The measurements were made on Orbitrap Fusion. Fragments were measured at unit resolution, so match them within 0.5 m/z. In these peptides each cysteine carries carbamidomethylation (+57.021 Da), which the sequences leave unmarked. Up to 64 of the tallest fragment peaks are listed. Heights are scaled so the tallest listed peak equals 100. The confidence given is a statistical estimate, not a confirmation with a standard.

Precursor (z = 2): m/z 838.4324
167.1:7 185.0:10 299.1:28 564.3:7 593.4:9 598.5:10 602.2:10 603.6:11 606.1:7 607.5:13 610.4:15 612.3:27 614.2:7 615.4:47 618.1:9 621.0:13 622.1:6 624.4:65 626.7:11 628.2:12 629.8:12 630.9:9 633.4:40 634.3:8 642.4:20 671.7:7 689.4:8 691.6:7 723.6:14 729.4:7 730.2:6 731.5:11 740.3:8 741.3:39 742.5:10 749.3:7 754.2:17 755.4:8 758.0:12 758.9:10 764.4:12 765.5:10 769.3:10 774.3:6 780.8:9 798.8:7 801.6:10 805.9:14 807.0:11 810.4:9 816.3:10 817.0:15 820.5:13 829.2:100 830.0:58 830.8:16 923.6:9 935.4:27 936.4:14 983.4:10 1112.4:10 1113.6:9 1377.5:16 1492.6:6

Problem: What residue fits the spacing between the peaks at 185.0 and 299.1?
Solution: gap=114.1; residue=asparagine (N); residue mass=114.0

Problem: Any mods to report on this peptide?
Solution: Yes. Modification list: a heavy SILAC label on R1, a heavy SILAC label on K11 and a heavy SILAC label on R14.

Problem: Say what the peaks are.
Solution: 167.1 -> y1-H2O+ | 185.0 -> y1+ | 299.1 -> y2+ | 564.3 -> y4+ | 689.4 -> b12++ | 741.3 -> b7+ | 829.2 -> p-H2O++ | 935.4 -> y7+ | 936.4 -> y7+ M+1 | 983.4 -> b9+ | 1112.4 -> b10+ | 1377.5 -> b12+ | 1492.6 -> y13-NH3+

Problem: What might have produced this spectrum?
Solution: {"R(+10.01)LASTSDIEEK(+8.01)ENR(+10.01)": "99%"}

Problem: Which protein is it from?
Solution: Protein phosphatase 1 regulatory subunit 12A (PPP1R12A, O14974), residues 504 to 517.

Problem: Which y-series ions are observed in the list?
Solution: y1, y2, y4 and y7.